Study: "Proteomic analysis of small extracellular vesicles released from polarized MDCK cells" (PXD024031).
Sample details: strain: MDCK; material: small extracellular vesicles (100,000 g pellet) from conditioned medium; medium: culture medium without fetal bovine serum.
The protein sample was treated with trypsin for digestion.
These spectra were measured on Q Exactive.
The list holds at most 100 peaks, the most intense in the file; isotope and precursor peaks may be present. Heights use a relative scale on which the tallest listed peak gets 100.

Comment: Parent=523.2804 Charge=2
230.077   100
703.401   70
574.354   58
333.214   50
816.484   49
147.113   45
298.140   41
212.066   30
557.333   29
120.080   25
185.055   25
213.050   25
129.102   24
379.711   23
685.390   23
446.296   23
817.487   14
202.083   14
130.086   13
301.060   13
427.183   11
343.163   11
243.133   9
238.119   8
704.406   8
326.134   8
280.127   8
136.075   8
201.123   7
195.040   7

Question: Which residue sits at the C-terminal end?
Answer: Lysine [K].

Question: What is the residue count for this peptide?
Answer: Number of residues: 9.

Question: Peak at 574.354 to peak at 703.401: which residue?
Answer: Spacing 129.047 -> glutamate (E), residue mass 129.043.

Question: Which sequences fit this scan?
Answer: DNLEQISVK (0.99)

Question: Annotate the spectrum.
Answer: y1-H2O = 129.102; y1-NH3 = 130.086; y1 = 147.113; int(IS) = 201.123; a2 = 202.083; b2-H2O = 212.066; b2-NH3 = 213.050; b2 = 230.077; int(LE) = 243.133; b3-NH3 = 326.134; y3 = 333.214; b3 = 343.163; y4 = 446.296; y5-NH3 = 557.333; y5 = 574.354; y6-H2O = 685.390; y6 = 703.401; y6 isotope = 704.406; y7 = 816.484; y7 isotope = 817.487

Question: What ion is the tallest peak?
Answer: m/z 230.077 corresponds to b2, i.e. the first 2 residues (DN), charge 1+.